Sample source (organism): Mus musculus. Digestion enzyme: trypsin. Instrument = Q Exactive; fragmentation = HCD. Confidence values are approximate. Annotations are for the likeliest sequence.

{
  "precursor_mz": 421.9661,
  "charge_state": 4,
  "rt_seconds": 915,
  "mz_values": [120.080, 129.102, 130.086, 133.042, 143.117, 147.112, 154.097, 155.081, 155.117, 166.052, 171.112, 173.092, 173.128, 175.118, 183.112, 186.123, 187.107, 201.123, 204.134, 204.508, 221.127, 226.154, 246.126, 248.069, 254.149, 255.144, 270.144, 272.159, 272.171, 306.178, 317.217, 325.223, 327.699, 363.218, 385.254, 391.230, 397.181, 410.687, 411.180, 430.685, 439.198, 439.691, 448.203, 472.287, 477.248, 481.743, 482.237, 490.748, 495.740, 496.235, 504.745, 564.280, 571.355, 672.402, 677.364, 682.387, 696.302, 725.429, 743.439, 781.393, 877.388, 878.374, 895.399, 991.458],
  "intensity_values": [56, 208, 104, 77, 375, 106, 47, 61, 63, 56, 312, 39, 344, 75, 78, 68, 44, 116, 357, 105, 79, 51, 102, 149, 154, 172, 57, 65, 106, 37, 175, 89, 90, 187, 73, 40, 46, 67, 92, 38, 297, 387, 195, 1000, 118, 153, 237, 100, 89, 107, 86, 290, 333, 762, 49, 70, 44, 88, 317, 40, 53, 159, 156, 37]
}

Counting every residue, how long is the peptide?
The peptide is 15 residues long.

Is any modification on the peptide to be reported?
Yes, record carbamidomethylation on C12.

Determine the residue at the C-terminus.
Lysine, written K.

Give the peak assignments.
mz,ion
147.112,y1+
204.134,y2+
317.217,y3+
477.248,y4+
564.280,y5+
677.364,y6+
895.399,b8+
448.203,b8++
504.745,b9++
129.102,y1-H2O+
130.086,y1-NH3+
186.123,y2-H2O+
187.107,y2-NH3+
410.687,b7-H2O++
411.180,b7-NH3++
877.388,b8-H2O+
878.374,b8-NH3+
439.198,b8-H2O++
439.691,b8-NH3++
991.458,b9-NH3+
495.740,b9-H2O++
496.235,b9-NH3++
133.042,C(cam) immonium

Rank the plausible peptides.
#1 QASHREEGILSC[+57.0215]IGK (confidence 99%)